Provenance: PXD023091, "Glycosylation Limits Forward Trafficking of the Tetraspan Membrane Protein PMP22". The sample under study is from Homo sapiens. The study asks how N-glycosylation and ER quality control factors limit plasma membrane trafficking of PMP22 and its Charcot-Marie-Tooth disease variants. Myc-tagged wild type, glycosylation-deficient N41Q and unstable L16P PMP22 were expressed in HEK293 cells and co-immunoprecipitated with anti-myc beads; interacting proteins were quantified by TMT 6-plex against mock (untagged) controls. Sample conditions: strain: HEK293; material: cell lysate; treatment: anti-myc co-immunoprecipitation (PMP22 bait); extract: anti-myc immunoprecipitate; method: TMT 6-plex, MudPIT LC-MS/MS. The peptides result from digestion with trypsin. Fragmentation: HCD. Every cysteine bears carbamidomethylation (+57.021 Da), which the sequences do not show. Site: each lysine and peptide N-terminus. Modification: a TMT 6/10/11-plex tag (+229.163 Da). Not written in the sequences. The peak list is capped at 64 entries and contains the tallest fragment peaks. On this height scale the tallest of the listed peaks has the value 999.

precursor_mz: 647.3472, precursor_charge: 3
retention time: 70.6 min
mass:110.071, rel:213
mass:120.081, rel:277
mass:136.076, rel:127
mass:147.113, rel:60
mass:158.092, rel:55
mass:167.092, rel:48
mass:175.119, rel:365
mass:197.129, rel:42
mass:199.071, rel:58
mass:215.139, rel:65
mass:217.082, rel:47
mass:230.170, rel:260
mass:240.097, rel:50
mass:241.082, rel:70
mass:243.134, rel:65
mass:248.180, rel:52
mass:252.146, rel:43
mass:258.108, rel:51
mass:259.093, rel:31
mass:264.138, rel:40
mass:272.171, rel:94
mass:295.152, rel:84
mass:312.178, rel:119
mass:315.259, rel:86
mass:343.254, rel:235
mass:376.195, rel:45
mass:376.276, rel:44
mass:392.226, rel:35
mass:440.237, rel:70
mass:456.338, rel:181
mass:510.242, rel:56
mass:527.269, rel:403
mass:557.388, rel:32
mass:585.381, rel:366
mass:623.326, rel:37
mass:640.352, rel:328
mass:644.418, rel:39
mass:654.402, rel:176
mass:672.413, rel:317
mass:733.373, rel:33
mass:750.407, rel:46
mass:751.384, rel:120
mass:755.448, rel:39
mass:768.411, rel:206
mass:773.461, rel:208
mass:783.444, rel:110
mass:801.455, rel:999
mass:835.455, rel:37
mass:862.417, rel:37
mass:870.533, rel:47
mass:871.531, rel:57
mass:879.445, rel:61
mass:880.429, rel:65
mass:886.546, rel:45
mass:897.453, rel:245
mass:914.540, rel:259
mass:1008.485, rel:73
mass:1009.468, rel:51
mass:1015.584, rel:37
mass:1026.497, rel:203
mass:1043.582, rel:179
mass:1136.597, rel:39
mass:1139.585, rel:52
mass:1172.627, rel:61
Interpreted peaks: 175.12 y1 +R | 312.18 y2 +H | 440.24 y3 +Q | 527.27 y4 +S | 264.14 y4(2+) | 640.35 y5 +L | 768.41 y6 +Q | 897.45 y7 +E | 1026.50 y8 +E | 1139.59 y9 +L | 343.25 b1 +I | 456.34 b2 +L | 585.38 b3 +E | 672.41 b4 +S | 801.46 b5 +E | 914.54 b6 +L | 1043.58 b7 +E | 1172.63 b8 +E | 158.09 y1-NH3 | 295.15 y2-NH3 | 510.24 y4-NH3 | 623.33 y5-NH3 | 750.41 y6-H2O | 751.38 y6-NH3 | 376.20 y6-NH3(2+) | 879.45 y7-H2O | 880.43 y7-NH3 | 1008.49 y8-H2O | 1009.47 y8-NH3 | 654.40 b4-H2O | 783.44 b5-H2O | 315.26 a1 | 557.39 a3 | 644.42 a4 | 773.46 a5 | 886.55 a6 | 1015.58 a7 | 199.07 internal ES-H2O | 215.14 internal LE-CO | 217.08 internal ES | 240.10 internal EQ-H2O | 241.08 internal EE-H2O | 243.13 internal LE | 258.11 internal EQ | 259.09 internal EE | 110.07 H immonium | 230.17 cleaved tag
Proposed peptide: ILESELEEQLSQHR, probability 99%
Molecular formula: C80[13C]4H139N22[15N]O29
Precursor error: -0.8 ppm
Cleavages seen: 13 of 13
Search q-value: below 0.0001
From protein: Pericentrin (PCNT, O95613)
Position in protein: 1438-1451
Observed mass: 1939.020 Da